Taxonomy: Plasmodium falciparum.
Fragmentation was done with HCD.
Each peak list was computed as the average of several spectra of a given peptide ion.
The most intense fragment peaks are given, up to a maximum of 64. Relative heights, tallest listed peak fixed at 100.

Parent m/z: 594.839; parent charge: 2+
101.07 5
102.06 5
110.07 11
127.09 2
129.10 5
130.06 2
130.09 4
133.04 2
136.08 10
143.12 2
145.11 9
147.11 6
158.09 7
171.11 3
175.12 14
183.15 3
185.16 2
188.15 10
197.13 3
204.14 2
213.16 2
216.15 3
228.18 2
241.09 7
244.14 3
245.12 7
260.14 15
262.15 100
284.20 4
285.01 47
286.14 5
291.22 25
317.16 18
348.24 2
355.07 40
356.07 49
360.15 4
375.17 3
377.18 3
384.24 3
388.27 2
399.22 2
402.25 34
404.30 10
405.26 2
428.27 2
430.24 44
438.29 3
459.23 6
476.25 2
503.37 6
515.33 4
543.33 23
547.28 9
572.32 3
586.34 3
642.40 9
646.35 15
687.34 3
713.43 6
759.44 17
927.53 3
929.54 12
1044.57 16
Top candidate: (+144.10)-DGIIVAVDSR
Conf.: firm, 99%
Theoretical neutral mass: 1187.6632 Da
Explained intensity: 55%
Order not fixed by the main ion series: none
Matched peaks: 143.12: GI-CO internal, 145.11: intact tag, 158.09: y1-NH3, 171.11: GI internal, 175.12: y1, 185.16: IV-CO internal, 213.16: IV internal, 244.14: y2-H2O, 245.12: y2-NH3, 260.14: b1, 262.15: y2, 284.20: GII internal, 286.14: AVD internal, 317.16: b2, 360.15: y3-NH3, 377.18: y3, 402.25: a3, 430.24: b3, 476.25: y4, 515.33: a4, 543.33: b4, 547.28: y5, 642.40: b5, 646.35: y6, 713.43: b6, 759.44: y7, 927.53: b8, 929.54: y9